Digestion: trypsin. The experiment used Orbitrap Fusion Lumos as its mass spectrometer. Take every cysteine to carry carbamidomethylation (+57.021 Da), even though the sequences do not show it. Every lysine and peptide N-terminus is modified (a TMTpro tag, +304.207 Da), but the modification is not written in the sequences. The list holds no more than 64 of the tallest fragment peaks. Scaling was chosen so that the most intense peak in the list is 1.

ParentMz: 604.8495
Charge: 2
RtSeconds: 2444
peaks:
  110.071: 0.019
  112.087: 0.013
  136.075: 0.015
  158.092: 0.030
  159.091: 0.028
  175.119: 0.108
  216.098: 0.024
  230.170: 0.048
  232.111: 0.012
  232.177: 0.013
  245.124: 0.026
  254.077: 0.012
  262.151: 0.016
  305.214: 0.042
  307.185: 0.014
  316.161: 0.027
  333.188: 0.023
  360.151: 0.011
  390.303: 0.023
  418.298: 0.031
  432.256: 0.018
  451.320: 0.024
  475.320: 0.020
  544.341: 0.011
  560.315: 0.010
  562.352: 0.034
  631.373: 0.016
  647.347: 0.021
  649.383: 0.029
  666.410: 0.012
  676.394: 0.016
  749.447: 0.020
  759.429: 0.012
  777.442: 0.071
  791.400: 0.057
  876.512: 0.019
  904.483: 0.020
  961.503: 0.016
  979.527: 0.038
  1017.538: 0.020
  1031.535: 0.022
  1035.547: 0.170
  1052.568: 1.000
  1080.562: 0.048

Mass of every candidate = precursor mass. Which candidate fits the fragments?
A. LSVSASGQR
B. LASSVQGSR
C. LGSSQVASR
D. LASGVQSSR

C, which is LGSSQVASR. Totals of matched b and y ions: 3 for A, 4 for B, 13 for C and 4 for D.

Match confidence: high
Assignments:
| m/z | ion |
|---|---|
| 175.119 | y1 |
| 262.151 | y2 |
| 333.188 | y3 |
| 432.256 | y4 |
| 560.315 | y5 |
| 647.347 | y6 |
| 791.400 | y8 |
| 418.298 | b1 |
| 475.320 | b2 |
| 562.352 | b3 |
| 649.383 | b4 |
| 777.442 | b5 |
| 876.512 | b6 |
| 158.092 | y1-NH3 |
| 245.124 | y2-NH3 |
| 316.161 | y3-NH3 |
| 544.341 | b3-H2O |
| 631.373 | b4-H2O |
| 759.429 | b5-H2O |
| 390.303 | a1 |
| 749.447 | a5 |
| 360.151 | internal GSSQ |
| 112.087 | immonium R-NH3 |
| 305.214 | tag ion |